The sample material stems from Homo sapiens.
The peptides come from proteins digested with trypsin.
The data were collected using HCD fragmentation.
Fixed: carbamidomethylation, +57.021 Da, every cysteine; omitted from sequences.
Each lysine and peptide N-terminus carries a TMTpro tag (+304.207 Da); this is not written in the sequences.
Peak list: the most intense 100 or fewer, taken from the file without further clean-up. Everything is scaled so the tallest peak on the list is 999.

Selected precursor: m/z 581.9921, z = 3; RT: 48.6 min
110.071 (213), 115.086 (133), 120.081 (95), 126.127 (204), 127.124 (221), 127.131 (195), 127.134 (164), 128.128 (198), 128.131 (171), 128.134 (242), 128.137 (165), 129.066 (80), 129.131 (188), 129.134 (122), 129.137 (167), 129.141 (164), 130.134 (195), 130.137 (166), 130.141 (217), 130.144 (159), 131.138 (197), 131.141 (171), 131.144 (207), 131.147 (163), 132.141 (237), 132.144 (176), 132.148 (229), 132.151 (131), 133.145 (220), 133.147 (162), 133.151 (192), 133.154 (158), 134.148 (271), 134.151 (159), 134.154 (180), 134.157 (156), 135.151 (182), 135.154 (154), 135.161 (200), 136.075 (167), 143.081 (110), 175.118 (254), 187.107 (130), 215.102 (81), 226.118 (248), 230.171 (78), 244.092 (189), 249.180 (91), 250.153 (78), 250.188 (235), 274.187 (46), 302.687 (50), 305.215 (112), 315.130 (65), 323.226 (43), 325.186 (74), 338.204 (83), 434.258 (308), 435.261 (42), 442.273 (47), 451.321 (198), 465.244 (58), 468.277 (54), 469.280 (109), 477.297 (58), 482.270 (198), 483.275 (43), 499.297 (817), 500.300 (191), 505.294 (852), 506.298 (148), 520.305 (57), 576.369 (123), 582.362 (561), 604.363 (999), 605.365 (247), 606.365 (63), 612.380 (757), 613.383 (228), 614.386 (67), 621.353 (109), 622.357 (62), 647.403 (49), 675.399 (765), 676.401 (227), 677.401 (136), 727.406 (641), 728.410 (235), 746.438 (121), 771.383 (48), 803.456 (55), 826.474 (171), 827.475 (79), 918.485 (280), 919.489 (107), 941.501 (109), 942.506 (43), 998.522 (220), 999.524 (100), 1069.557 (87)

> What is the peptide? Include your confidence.
* EAVAAGDVDLPQVR (99%)

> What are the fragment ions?
175.118,y1
274.187,y2
499.297,y4
250.153,y4^2
612.380,y5
727.406,y6
826.474,y7
941.501,y8
998.522,y9
1069.557,y10
434.258,b1
505.294,b2
604.363,b3
675.399,b4
746.438,b5
803.456,b6
918.485,b7
482.270,y4-NH3
477.297,a2
576.369,a3
647.403,a4
115.086,AA-CO internal
129.066,AG internal
143.081,AA internal
187.107,DV-CO internal
215.102,DV internal
226.118,PQ internal
244.092,AGD internal
315.130,AAGD internal
325.186,PQV internal
305.215,cleaved tag
126.127,tag reporter
127.124,tag reporter
127.131,tag reporter
127.134,tag reporter
128.128,tag reporter
128.131,tag reporter
128.134,tag reporter
128.137,tag reporter
129.131,tag reporter
129.134,tag reporter
129.137,tag reporter
129.141,tag reporter
130.134,tag reporter
130.137,tag reporter
130.141,tag reporter
130.144,tag reporter
131.138,tag reporter
131.141,tag reporter
131.144,tag reporter
131.147,tag reporter
132.141,tag reporter
132.144,tag reporter
132.148,tag reporter
132.151,tag reporter
133.145,tag reporter
133.147,tag reporter
133.151,tag reporter
133.154,tag reporter
134.148,tag reporter
134.151,tag reporter
134.154,tag reporter
134.157,tag reporter
135.151,tag reporter
135.154,tag reporter
135.161,tag reporter
435.261,b1 isotope
483.275,y4-NH3 isotope
500.300,y4 isotope
506.298,b2 isotope
605.365,b3 isotope
606.365,b3 2nd isotope
613.383,y5 isotope
614.386,y5 2nd isotope
676.401,b4 isotope
677.401,b4 2nd isotope
728.410,y6 isotope
827.475,y7 isotope
919.489,b7 isotope
942.506,y8 isotope
999.524,y9 isotope

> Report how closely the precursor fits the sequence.
The error is +3.3 ppm, given a calculated m/z of 581.9902.

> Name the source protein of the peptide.
Carbohydrate deacetylase (YDJC, A8MPS7), residues 97 to 110.